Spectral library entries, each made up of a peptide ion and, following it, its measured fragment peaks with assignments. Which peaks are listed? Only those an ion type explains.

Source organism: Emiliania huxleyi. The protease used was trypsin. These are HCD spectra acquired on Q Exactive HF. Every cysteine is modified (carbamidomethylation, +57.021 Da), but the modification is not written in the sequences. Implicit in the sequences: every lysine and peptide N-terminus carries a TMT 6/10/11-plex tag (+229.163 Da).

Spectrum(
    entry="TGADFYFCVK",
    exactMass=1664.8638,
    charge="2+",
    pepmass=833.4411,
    mz_values=[230.171,574.304,376.276,120.081,136.076,331.218,635.375,388.240,475.345,721.372,431.282,459.277,884.436,303.223,782.444,1092.574,945.507,856.442,693.377,1031.503,1003.509,244.093,359.249,556.293],
    intensity_values=[1.000,0.354,0.300,0.095,0.085,0.079,0.073,0.071,0.067,0.063,0.060,0.059,0.056,0.050,0.047,0.037,0.035,0.034,0.026,0.022,0.021,0.016,0.014,0.013],
    annotation=["cleaved tag","b(4)","y(1)","Imm-F","Imm-Y","b(1)","y(3)","b(2)","y(2)","b(5)","a(3)","b(3)","b(6)","a(1)","y(4)","y(6)","y(5)","a(6)","a(5)","b(7)","a(7)","int GAD","y(1)-NH3","b(4)-H2O"]
)
Probability: 0.99

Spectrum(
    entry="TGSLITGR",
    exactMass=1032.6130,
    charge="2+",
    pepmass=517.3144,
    mz_values=[175.119,230.170,158.093,588.356,475.272,560.361,112.087,701.440,157.109,331.218,316.162,703.411,303.223,447.276,215.114,457.261,673.445,333.188,232.141,446.273,388.239,570.346,508.309,559.355,371.229],
    intensity_values=[1.000,0.633,0.309,0.294,0.215,0.122,0.108,0.094,0.083,0.074,0.067,0.052,0.046,0.045,0.044,0.043,0.038,0.037,0.035,0.031,0.030,0.029,0.028,0.019,0.012],
    annotation=["y(1)","cleaved tag","y(1)-NH3","b(4)","b(3)","a(4)","Imm-R-NH3","b(5)","y(1)-H2O","b(1)","y(3)-NH3","y(7)","a(1)","a(3)","y(2)-NH3","b(3)-H2O","a(5)","y(3)","y(2)","y(4)","b(2)","b(4)-H2O","prec-H2O²⁺","y(5)","int GSLI"]
)
Probability: 0.99

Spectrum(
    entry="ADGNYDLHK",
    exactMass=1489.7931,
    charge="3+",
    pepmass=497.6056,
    mz_values=[230.170,376.276,257.171,110.072,136.076,587.299,865.389,416.234,513.335,301.208,473.256,559.304,273.212,251.150,313.713,223.156,722.367,359.249,279.098,750.361,626.419,495.324,978.473],
    intensity_values=[1.000,0.987,0.633,0.569,0.439,0.317,0.244,0.222,0.212,0.120,0.099,0.086,0.080,0.068,0.040,0.031,0.031,0.030,0.028,0.027,0.027,0.022,0.021],
    annotation=["cleaved tag","y(1)","y(2)²⁺","Imm-H","Imm-Y","b(4)","b(6)","b(2)","y(2)","b(1)","b(3)","a(4)","a(1)","int LH","y(3)²⁺","int LH-CO","a(5)","y(1)-NH3","int YD","b(5)","y(3)","y(2)-H2O","b(7)"]
)
Probability: 0.99

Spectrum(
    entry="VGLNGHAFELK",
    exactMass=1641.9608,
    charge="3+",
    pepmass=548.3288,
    mz_values=[230.170,110.072,376.276,670.409,120.081,613.388,489.360,404.238,386.260,499.345,329.239,765.471,618.403,439.756,301.244,642.414,471.350,836.508,102.055,585.393,600.393,359.250,652.398,358.266],
    intensity_values=[1.000,0.631,0.494,0.332,0.237,0.205,0.165,0.133,0.121,0.091,0.085,0.075,0.073,0.058,0.057,0.049,0.049,0.042,0.029,0.026,0.025,0.024,0.018,0.018],
    annotation=["cleaved tag","Imm-H","y(1)","b(5)","Imm-F","b(4)","y(2)","b(6)²⁺","b(2)","b(3)","b(1)","y(4)","y(3)","b(7)²⁺","a(1)","a(5)","a(3)","y(5)","Imm-E","a(4)","y(3)-H2O","y(1)-NH3","b(5)-H2O","a(2)"]
)
Probability: 0.99